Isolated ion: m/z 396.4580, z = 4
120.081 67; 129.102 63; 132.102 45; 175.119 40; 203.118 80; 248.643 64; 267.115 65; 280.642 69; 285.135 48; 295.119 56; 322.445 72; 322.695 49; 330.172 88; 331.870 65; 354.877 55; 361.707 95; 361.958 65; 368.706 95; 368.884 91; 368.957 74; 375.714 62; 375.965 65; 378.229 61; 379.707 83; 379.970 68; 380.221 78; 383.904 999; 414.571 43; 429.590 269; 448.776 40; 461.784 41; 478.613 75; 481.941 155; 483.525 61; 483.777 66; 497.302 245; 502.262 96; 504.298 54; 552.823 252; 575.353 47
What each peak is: 502.262: y4 | 330.172: b5²⁺ | 379.707: b6²⁺
ID: DRLHHVPEPPERT (prob. 90%)
Modified residues: none | Molecular formula: C68H107N23O21 | Monoisotopic mass: 1581.8012 Da | Mass error: +1.1 ppm | Intensity explained: 6% | Bonds covered: 3 of 12 | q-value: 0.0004 | Neutral mass: 1581.803 Da | Order not fixed by the main ion series: D1-H5, P7-P9, P10-T13

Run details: Protein digestion was performed with Asp-N. MS/MS on Orbitrap Exploris 480, fragmentation by HCD.